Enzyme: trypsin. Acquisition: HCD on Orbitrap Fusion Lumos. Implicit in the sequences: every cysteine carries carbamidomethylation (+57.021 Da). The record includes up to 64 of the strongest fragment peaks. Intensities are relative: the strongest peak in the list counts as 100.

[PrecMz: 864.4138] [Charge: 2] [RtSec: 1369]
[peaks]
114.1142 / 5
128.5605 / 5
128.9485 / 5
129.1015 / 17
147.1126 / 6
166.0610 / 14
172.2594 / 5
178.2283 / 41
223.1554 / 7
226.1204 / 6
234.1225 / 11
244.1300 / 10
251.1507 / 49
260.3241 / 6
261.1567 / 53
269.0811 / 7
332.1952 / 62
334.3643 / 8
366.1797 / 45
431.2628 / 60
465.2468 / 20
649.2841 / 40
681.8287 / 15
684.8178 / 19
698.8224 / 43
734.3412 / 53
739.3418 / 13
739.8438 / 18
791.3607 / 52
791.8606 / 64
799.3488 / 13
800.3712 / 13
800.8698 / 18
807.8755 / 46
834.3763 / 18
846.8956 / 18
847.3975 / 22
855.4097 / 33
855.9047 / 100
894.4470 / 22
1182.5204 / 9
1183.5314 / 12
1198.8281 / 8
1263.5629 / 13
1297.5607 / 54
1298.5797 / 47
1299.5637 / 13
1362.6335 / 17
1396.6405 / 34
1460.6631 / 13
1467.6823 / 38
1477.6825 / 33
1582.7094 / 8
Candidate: IHDVTGRDCQDVANK (prob. 99%)
Chemical formula: C69H114N24O26S; Share of listed intensity explained: 79%; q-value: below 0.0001; Neutral mass: 1726.813 Da; Order taken from the database: T5-D8, C9-Q10
Ion assignments:
y1-H2O+	129.1015
y1+	147.1126
a2+	223.1554
y2-NH3+	244.1300
b2+	251.1507
y2+	261.1567
y3+	332.1952
b3+	366.1797
y4+	431.2628
b4+	465.2468
b11++	649.2841
y12++	681.8287
b12++	698.8224
b13++	734.3412
y13++	739.3418
y13++ isotope	739.8438
b14++	791.3607
b14++ isotope	791.8606
y14-NH3++	799.3488
y14++	807.8755
y7+	834.3763
parent-H2O++	855.4097
parent-NH3++	855.9047
b8+	894.4470
b10+	1182.5204
b10+ isotope	1183.5314
y11+	1263.5629
b11+	1297.5607
y12+	1362.6335
b12+	1396.6405
y13-NH3+	1460.6631
b13+	1467.6823
y13+	1477.6825